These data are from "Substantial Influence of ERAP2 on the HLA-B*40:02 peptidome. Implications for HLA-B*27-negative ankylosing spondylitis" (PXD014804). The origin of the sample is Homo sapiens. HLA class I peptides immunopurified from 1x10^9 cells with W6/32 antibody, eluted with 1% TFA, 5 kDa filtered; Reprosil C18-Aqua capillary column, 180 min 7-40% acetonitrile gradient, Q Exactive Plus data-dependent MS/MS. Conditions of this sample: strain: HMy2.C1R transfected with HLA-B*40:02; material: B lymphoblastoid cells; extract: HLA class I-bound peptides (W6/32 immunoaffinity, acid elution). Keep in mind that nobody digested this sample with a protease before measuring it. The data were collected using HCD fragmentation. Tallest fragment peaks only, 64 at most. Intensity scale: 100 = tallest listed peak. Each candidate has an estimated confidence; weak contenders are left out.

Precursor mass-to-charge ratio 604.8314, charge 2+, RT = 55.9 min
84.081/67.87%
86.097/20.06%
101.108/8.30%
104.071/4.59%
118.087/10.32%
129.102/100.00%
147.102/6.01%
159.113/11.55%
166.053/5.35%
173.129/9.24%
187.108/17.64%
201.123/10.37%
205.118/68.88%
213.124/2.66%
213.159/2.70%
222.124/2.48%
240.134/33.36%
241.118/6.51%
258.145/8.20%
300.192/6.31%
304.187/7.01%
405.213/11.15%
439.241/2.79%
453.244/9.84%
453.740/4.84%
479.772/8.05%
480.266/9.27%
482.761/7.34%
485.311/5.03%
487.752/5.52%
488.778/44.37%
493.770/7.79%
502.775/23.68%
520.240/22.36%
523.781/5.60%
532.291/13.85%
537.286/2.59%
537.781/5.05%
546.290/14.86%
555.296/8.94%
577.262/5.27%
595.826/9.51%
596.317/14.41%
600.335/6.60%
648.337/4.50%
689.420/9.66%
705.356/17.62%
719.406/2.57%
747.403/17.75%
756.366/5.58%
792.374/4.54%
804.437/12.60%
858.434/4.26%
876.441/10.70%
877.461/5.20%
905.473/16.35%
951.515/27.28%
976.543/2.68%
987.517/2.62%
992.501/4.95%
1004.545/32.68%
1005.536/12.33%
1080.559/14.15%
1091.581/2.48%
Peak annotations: 84.081 (immonium K-NH3) | 86.097 (immonium L/I) | 101.108 (a1) | 118.087 (y1) | 173.129 (internal SL-CO) | 187.108 (y2-H2O) | 201.123 (internal SL) | 205.118 (y2) | 213.159 (internal LV) | 240.134 (b2-H2O) | 241.118 (b2-NH3) | 258.145 (b2) | 300.192 (internal SLV) | 304.187 (y3) | 405.213 (b3) | 453.244 (b8(2+)) | 493.770 (b9-H2O(2+)) | 502.775 (b9(2+)) | 520.240 (b4) | 537.286 (b10-H2O(2+)) | 537.781 (b10-NH3(2+)) | 546.290 (b10(2+)) | 577.262 (b5) | 595.826 (p-H2O(2+)) | 596.317 (p-NH3(2+)) | 689.420 (y7) | 705.356 (b6) | 905.473 (b8) | 951.515 (y9) | 976.543 (a9) | 987.517 (b9-NH3) | 1004.545 (b9) | 1080.559 (y10) | 1091.581 (b10)
Peptide: KEFDGKSLVSV
How sure: high, 99%
Calculated monoisotopic mass: 1207.6449 Da
Precursor error: +2.8 ppm
Intensity explained: 61%
Bonds covered: 9 of 10